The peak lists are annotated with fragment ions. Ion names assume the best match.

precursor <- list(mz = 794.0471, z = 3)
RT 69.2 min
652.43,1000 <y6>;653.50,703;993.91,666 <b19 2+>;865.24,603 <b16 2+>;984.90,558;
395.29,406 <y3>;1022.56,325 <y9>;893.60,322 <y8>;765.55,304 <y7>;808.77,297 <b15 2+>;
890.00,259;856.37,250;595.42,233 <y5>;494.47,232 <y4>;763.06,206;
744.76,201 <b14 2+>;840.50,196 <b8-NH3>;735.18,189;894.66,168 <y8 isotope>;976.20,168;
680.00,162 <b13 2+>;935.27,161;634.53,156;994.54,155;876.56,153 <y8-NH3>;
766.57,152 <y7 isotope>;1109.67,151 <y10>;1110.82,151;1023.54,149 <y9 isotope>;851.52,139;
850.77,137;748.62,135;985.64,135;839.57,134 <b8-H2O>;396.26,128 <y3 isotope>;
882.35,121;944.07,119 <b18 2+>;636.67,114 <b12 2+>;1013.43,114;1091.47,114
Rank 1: EAVGKEQDADDLSEQIGTVGYR - 90%
Precursor mass error: +0.2 ppm
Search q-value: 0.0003
Species: Haloferax volcanii
Observed mass: 2379.119 Da
Residues whose order the peaks leave open: E1-L12, G20-R22

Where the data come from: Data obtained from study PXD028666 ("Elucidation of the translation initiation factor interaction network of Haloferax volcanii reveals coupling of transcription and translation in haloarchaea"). This sample is of Haloferax volcanii origin. Protease: trypsin. Acquisition: CID on LTQ Orbitrap Velos. Fragment m/z values are accurate only to about 0.5.